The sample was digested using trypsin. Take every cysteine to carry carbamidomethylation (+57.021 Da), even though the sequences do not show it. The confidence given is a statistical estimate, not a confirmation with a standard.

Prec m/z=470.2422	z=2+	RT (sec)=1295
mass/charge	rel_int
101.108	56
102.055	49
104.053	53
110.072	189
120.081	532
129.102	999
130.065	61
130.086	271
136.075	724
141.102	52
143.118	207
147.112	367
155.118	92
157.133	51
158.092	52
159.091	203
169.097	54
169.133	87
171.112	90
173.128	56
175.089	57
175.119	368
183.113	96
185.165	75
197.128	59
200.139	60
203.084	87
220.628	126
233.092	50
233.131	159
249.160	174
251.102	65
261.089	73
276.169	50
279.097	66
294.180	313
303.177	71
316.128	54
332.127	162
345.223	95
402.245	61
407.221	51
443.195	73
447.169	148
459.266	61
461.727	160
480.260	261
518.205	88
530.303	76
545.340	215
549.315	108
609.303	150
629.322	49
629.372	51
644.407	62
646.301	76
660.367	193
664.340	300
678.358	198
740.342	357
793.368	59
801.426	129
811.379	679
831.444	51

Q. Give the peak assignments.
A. 147.11 (y_1); 294.18 (y_2); 480.26 (y_3); 609.30 (y_4); 740.34 (y_5); 811.38 (y_6); 200.14 (b_2); 646.30 (b_5); 793.37 (b_6); 129.10 (y_1-H2O); 130.09 (y_1-NH3); 276.17 (y_2-H2O); 183.11 (b_2-NH3); 443.20 (b_4-NH3); 101.11 (a_1); 461.73 (precursor-NH3²⁺); 332.13 (int(AME)); 447.17 (int(MEW)); 518.21 (int(AMEW)); 102.06 (imm E); 104.05 (imm M); 120.08 (imm F); 159.09 (imm W)

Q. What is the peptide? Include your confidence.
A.
1) KAMEWFK [firm, 99%]

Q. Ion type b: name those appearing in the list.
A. b2, b5 and b6.

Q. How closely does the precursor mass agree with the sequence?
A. The calculated m/z equals 470.2415; accordingly, the error equals +1.5 ppm.

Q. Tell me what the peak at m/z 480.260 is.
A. The annotation at m/z 480.260 is y_3, which stands for the last 3 residues (WFK), charge 1+.